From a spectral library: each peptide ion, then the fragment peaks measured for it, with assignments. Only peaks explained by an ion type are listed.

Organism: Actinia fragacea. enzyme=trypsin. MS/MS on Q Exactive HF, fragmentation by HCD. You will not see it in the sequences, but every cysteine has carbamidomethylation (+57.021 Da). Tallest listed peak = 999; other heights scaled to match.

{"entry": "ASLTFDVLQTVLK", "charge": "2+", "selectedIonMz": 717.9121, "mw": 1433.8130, "mz_array": [101.071,120.080,129.102,130.086,131.081,147.112,159.075,173.127,183.112,187.143,197.128,201.123,215.102,215.138,221.127,242.149,249.122,254.148,260.195,272.158,284.159,302.169,328.185,343.195,355.196,359.263,362.169,364.147,373.205,460.310,475.254,588.368,635.302,673.388,701.451,800.520,915.544,1062.613,1145.652,1163.659], "intensity_array": [58,226,152,109,97,218,181,102,71,331,133,151,57,355,263,77,73,553,249,111,145,103,89,66,309,165,83,181,281,358,79,300,65,73,581,380,874,999,69,622], "ion": ["immonium Q","immonium F","y1-H2O","y1-NH3","a2","y1","b2","int(SL-CO)","int(SL-H2O)","int(LT-CO)","int(LT-H2O)","int(SL)","int(DV)","int(LT)","int(TF-CO)","int(LQ)","int(TF)","b3-H2O","y2","b3","int(SLT-H2O)","int(SLT)","int(DVL)","int(LQT)","b4-H2O","y3","int(FDV)","int(TFD)","b4","y4","int(FDVL)","y5","b6","y12-H2O++","y6","y7","y8","y9","y10-H2O","y10"]}
Posterior probability: 0.99

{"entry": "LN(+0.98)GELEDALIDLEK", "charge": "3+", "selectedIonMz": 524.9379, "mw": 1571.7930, "mz_array": [102.055,129.102,130.086,147.112,173.055,187.071,199.179,227.175,229.117,258.144,276.155,300.154,302.097,342.201,389.238,415.180,504.263,528.266,617.348,730.427,772.329,801.465,916.496], "intensity_array": [363,146,144,285,341,125,160,112,215,270,264,151,264,279,316,392,665,211,999,466,436,138,154], "ion": ["immonium E","y1-H2O","y1-NH3","y1","int(N(+0.98)G)","int(GE)","int(LI-CO)","int(LI)","b2","a3","y2","int(GEL)","int(N(+0.98)GE)","int(LID)","y3","b4","y4","b5","y5","y6","b7","y7","y8"]}
Posterior probability: 0.98